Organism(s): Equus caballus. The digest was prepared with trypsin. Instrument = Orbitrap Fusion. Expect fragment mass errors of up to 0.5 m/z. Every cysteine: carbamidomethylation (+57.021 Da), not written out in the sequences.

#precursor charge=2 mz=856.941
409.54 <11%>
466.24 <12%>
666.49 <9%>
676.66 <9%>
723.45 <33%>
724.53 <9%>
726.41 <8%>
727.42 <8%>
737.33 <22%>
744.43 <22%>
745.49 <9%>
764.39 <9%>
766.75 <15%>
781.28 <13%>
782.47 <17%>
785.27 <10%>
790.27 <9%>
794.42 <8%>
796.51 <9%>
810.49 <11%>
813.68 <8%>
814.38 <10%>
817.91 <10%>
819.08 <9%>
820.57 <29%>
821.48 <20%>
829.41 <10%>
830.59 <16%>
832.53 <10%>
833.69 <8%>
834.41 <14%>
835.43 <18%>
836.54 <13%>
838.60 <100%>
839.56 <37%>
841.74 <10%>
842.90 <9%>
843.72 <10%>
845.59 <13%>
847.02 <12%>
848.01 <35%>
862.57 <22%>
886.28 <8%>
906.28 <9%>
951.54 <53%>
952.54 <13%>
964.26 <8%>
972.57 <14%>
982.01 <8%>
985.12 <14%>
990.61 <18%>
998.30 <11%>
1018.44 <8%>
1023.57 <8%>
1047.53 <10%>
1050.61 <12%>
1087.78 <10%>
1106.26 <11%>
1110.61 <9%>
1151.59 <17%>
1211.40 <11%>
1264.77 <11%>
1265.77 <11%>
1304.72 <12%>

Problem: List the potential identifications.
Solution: EGYVLTVVEGTVGDFK
Confidence in the match: 0.99

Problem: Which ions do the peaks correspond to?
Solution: 466.24 = y4+; 666.49 = y6+; 723.45 = y7+; 724.53 = y7+ isotope; 744.43 = b7-H2O+; 745.49 = b7-H2O+ isotope; 834.41 = y8-H2O+; 835.43 = y8-NH3+; 848.01 = parent-H2O++; 951.54 = y9+; 952.54 = y9+ isotope; 972.57 = b9-H2O+; 990.61 = b9+; 1047.53 = b10+; 1050.61 = y10+; 1151.59 = y11+; 1264.77 = y12+; 1304.72 = b13+

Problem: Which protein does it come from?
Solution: Prealbumin-like fold domain-containing protein (LOC100053583, A0A3Q2HBL8), residues 901 to 916.

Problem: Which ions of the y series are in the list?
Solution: y4, y6, y7, y9, y10, y11 and y12.

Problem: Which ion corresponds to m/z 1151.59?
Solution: m/z: 1151.59 | Ion: y11+ | Description: the last 11 residues (TVVEGTVGDFK), charge 1+